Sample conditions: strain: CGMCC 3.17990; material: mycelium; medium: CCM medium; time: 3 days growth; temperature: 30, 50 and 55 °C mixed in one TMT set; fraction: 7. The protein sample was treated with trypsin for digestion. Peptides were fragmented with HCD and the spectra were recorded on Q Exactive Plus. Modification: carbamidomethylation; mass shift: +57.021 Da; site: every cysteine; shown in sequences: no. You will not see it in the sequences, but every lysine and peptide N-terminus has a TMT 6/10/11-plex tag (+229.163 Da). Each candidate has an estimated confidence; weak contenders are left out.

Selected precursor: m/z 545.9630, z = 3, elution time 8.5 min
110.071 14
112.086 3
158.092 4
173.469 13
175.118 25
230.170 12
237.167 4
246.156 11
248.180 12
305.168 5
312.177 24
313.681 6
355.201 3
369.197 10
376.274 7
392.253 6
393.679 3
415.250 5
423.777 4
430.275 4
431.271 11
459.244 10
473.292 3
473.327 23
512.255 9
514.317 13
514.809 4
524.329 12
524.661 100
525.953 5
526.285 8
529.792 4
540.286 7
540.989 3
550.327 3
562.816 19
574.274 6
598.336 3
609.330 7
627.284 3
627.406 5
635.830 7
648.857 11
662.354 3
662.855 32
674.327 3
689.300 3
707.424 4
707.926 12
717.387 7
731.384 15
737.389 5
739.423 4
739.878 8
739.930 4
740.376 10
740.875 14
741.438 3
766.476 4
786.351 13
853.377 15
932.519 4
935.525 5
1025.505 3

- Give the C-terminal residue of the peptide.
  That is arginine (R).

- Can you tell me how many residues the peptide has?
  12 residues in total.

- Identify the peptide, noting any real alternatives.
  NAVIRPEDAEHR
Posterior probability: 99%

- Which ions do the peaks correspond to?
  m/z 662.855: b10^2
m/z 175.118: y1
m/z 312.177: y2
m/z 562.816: b8^2
m/z 853.377: y7
m/z 731.384: b11^2
m/z 110.071: imm H
m/z 514.317: b3
m/z 230.170: tag ion
m/z 512.255: y4
m/z 540.286: prec-17^3
m/z 392.253: b5^2
m/z 415.250: b2
m/z 627.406: b4
m/z 766.476: b5-17
m/z 158.092: y1-17
m/z 598.336: b9^2
m/z 627.284: y5
m/z 112.086: imm R-17

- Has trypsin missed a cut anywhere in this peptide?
  Missed sites: 0.